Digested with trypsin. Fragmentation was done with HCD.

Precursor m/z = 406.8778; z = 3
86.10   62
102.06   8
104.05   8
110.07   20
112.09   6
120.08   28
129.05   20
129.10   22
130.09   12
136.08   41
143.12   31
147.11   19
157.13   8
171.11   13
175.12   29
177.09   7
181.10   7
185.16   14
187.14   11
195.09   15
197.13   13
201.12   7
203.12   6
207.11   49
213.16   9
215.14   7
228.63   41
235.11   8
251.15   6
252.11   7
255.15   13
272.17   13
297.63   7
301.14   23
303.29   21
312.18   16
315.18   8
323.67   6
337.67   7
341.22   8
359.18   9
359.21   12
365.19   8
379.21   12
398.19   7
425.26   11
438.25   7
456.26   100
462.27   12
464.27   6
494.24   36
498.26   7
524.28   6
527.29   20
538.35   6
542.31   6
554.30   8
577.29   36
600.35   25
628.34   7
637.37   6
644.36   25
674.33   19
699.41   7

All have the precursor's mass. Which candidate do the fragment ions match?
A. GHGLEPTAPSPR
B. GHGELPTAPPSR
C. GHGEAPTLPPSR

Select A (GHGLEPTAPSPR). b and y ions with a match: 11 for A, 9 for B and 6 for C.

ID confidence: high, 99%
Fragment matches: 86.10 imm. L/I, 102.06 imm. E, 110.07 imm. H, 112.09 imm. R-NH3, 175.12 y1, 195.09 b2, 228.63 y4²⁺, 252.11 b3, 255.15 y2-NH3, 272.17 y2, 337.67 b7-H2O²⁺, 359.21 y3, 365.19 b4, 438.25 y4-H2O, 456.26 y4, 494.24 b5, 527.29 y5, 628.34 y6, 674.33 b7-H2O